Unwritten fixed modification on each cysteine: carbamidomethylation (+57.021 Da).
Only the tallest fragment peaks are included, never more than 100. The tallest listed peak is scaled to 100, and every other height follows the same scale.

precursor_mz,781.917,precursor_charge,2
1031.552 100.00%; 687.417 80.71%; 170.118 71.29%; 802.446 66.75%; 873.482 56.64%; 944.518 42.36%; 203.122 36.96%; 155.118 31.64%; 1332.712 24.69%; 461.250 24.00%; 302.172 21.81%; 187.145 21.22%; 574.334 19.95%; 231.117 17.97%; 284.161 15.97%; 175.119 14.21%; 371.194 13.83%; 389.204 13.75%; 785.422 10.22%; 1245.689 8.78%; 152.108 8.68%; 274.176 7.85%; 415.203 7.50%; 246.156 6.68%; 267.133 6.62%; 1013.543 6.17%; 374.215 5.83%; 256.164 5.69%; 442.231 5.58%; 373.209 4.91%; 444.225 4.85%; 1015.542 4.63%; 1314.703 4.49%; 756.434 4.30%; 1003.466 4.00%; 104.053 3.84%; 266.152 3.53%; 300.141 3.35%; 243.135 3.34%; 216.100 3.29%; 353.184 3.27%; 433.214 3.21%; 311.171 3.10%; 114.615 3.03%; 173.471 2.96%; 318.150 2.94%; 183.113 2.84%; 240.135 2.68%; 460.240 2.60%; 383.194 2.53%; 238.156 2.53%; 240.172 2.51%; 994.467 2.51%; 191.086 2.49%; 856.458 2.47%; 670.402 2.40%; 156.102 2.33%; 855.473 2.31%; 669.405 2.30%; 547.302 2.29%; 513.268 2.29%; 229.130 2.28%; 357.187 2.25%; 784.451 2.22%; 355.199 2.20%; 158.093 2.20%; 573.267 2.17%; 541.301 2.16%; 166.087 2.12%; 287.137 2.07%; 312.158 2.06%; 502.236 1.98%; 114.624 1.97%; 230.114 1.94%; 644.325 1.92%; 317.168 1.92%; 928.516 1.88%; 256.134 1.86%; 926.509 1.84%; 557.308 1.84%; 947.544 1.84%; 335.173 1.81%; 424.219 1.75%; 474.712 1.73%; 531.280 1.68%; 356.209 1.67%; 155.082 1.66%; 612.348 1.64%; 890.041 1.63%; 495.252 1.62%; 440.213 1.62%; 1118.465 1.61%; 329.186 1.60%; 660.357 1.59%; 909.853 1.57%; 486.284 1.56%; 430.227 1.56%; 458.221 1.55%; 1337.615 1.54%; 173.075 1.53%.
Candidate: VMSK[hydroxyisobutyryl]SAADLISQAR [fairly high, 90%]
Theoretical neutral mass: 1561.8134 Da
Share of listed intensity explained: 71%
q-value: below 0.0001
Source protein: Dihydropyrimidinase-related protein 3 (Dpysl3, Q62188)
Taxon: Mus musculus
Observed mass: 1561.819 Da
Stretches of unproven order: V1-M2
Ions assigned: {"104.053": "M immonium", "158.093": "y1-NH3", "175.119": "y1", "203.122": "a2", "216.100": "internal SQ", "229.130": "y2-NH3", "230.114": "internal SAA", "231.117": "b2", "246.156": "y2", "274.176": "internal SK[hydroxyisobutyryl]-CO", "284.161": "internal SK[hydroxyisobutyryl]-H2O", "287.137": "internal SQA", "300.141": "b3-H2O", "302.172": "internal SK[hydroxyisobutyryl]", "318.150": "b3", "355.199": "internal K[hydroxyisobutyryl]SA-H2O", "357.187": "y3-NH3", "371.194": "internal AADL", "373.209": "internal K[hydroxyisobutyryl]SA", "374.215": "y3", "389.204": "internal SK[hydroxyisobutyryl]S", "415.203": "internal MSK[hydroxyisobutyryl]-H2O", "433.214": "internal MSK[hydroxyisobutyryl]", "444.225": "y4-NH3", "460.240": "internal SK[hydroxyisobutyryl]SA", "461.250": "y4", "495.252": "b9^2", "557.308": "y5-NH3", "574.334": "y5", "669.405": "y6-H2O", "687.417": "y6", "785.422": "y7-NH3", "802.446": "y7", "855.473": "y8-H2O", "856.458": "y8-NH3", "873.482": "y8", "926.509": "y9-H2O", "944.518": "y9", "1013.543": "y10-H2O", "1031.552": "y10", "1245.689": "y11", "1314.703": "y12-H2O", "1332.712": "y12"}

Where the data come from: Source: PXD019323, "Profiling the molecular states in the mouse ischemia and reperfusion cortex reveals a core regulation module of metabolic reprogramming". Species: Mus musculus. Enzymatic digestion was performed using trypsin. Fragment spectra were generated by HCD and measured on Q Exactive Plus.